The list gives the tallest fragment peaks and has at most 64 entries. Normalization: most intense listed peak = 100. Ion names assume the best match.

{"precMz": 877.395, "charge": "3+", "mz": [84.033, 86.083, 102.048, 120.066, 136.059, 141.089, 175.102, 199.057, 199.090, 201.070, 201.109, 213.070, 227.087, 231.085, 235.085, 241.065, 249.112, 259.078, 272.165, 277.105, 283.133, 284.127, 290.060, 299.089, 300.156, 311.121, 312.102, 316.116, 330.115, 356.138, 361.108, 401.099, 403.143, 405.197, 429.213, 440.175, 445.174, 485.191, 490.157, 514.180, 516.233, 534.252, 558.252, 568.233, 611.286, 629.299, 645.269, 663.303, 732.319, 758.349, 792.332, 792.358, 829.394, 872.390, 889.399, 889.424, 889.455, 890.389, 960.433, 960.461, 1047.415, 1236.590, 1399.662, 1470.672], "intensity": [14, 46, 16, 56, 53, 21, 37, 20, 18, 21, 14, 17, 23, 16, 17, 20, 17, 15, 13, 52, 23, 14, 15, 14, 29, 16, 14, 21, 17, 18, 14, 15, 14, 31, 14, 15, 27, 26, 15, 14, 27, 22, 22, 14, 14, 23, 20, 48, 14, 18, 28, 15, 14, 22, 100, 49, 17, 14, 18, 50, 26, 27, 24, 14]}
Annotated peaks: y4 (534.252), y5 +E (663.303), y6 +E (792.332), y7 +P (889.399), y8 +A (960.433), y12 (1470.672), y13²⁺ +I (792.358), b3 +IWE (429.213), b4 +E (558.252), b5 +A (629.299), b6 +E (758.349), b8 +C[Carbamidomethyl]E (1047.415), y4-H2O (516.233), b5-H2O (611.286), internal WEE (445.174), internal PEEE (485.191)
Top hit: IWEEAEC[Carbamidomethyl]EIAYFEAPEEETER, very strong, 99%
Chemical formula: C115H164N26O43S; Monoisotopic mass: 2629.1166 Da; Matched intensity: 29%; Cleavages seen: 11 of 20; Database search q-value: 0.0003; Species: Bacillus subtilis; Neutral mass: 2629.163 Da

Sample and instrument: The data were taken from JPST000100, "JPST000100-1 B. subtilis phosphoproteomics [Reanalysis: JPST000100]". The sample was obtained from Bacillus subtilis. Sample conditions: extract: phosphopeptide enrichment. The proteins underwent trypsin digestion. Mass spectrometer used: TripleTOF 5600.